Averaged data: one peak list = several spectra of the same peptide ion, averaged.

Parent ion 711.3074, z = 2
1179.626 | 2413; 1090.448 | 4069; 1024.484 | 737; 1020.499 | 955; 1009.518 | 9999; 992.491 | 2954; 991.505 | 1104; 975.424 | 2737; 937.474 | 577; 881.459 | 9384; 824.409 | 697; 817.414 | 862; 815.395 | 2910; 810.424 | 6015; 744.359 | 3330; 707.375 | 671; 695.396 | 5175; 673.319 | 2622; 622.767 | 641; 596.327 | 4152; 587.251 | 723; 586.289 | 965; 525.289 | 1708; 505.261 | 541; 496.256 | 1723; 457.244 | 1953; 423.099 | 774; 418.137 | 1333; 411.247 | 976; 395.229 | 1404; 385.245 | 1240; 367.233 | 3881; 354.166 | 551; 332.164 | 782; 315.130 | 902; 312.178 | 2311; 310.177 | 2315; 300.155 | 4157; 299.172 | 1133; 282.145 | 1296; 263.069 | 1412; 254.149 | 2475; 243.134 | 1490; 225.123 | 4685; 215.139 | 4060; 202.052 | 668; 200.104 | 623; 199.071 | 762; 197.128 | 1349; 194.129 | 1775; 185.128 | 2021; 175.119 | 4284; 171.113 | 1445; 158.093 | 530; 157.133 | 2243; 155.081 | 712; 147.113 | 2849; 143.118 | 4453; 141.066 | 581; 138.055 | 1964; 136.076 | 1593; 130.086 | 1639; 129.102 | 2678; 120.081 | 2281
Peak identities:
mz,ion
1090.448,y9
744.359,y6
815.395,y7
147.113,y1
975.424,y8
129.102,y1-H2O
673.319,y5
310.177,y2
120.081,imm F
157.133,a2
185.128,b2
457.244,y3
130.086,y1-NH3
136.076,imm Y
418.137,internal DC(cam)AA
586.289,y4
332.164,b3
423.099,internal M(ox)DC(cam)
Proposed peptides:
1. LAM(ox)DC(cam)AASEFYK (99%)
Modified residues: oxidation on M3 and carbamidomethylation on C5 | Share of listed intensity explained: 28% | Cleavages seen: 10 of 11 | Source protein: Enolase (eno, P0A6P9) | Species: Escherichia coli | Order not fixed by the main ion series: L1-A2

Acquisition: The analysed material came from Escherichia coli. Fragmented using HCD.